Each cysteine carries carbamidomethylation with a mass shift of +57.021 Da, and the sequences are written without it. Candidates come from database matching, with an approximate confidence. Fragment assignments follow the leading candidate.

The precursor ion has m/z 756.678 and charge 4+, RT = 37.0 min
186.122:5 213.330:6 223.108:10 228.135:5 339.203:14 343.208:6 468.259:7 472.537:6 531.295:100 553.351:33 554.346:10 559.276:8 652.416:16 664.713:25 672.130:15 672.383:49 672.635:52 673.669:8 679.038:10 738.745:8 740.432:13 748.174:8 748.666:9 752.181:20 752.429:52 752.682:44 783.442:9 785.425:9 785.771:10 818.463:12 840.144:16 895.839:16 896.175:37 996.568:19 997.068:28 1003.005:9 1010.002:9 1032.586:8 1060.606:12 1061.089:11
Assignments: y3+ +PAR 343.208; y5+ +PL 553.351; y6+ +V 652.416; y18++ 996.568; y18+++ 664.713; y20++ +GA 1060.606; y26+++ 895.839; y26++++ 672.130; b3+ +QPI 339.203; b11+ 1032.586; precursor-H2O++++ 752.181; precursor-NH3++++ 752.429; precursor-NH3++++ iso1 752.682; y26+++ iso1 896.175; y18++ iso1 997.068
Call: QPIPAGLNLGAPTQVHQALTNHLVPLPAR
Probability: 0.60
Measured neutral mass: 3022.683 Da

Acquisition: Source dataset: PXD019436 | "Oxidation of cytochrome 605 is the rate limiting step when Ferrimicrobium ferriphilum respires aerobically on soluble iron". Source species: Ferrimicrobium acidiphilum DSM 19497. Proteins were proteolysed with trypsin. Spectra were acquired by HCD fragmentation; the instrument was Orbitrap Fusion.